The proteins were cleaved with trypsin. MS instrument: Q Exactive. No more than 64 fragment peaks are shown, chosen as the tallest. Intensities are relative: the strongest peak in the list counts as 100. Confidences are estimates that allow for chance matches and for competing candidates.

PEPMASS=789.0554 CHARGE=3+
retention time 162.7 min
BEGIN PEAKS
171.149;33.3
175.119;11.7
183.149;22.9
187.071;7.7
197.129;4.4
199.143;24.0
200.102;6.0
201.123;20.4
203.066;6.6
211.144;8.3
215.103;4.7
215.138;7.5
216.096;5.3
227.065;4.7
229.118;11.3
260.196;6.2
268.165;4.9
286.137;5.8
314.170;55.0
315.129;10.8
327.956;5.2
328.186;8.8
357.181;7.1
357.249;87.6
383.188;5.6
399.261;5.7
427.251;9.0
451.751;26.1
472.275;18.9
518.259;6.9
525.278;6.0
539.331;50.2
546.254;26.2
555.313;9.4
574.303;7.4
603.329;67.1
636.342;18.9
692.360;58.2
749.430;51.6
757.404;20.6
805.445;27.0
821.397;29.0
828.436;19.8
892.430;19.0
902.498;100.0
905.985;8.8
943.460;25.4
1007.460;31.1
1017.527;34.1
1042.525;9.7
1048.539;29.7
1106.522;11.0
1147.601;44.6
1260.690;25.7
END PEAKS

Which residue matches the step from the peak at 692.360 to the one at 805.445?
The peaks are 113.085 apart, matching leucine or isoleucine (L/I) with residue mass 113.084.

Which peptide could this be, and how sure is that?
VVDLQSGTFSDAQDPLGYDPLK (very high, 99%)

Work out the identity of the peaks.
171.149 a(2); 183.149 int PL-28; 187.071 int DA; 199.143 b(2); 200.102 int AQ; 201.123 int DL-28; 203.066 int SD; 211.144 int PL; 215.103 int VD; 216.096 int QS; 229.118 int DL; 260.196 y(2); 268.165 int PLG; 314.170 b(3); 315.129 int DAQ; 328.186 int VDL; 357.249 y(3); 399.261 a(4); 427.251 b(4); 451.751 y(8)(2+); 472.275 y(4); 546.254 int PLGYD; 555.313 b(5); 692.360 y(6); 805.445 y(7); 902.498 y(8); 1017.527 y(9)
Apparently also in the isolation window: GITNLHIPSDVIVDASMPAM[Oxidation]IR (3+), giving 175.119 y(1); 603.329 y(5); 636.342 b(6); 749.430 b(7); 821.397 y(7); 892.430 y(8); 1007.460 y(9); 1048.539 b(10); 1147.601 b(11); 1260.690 b(12)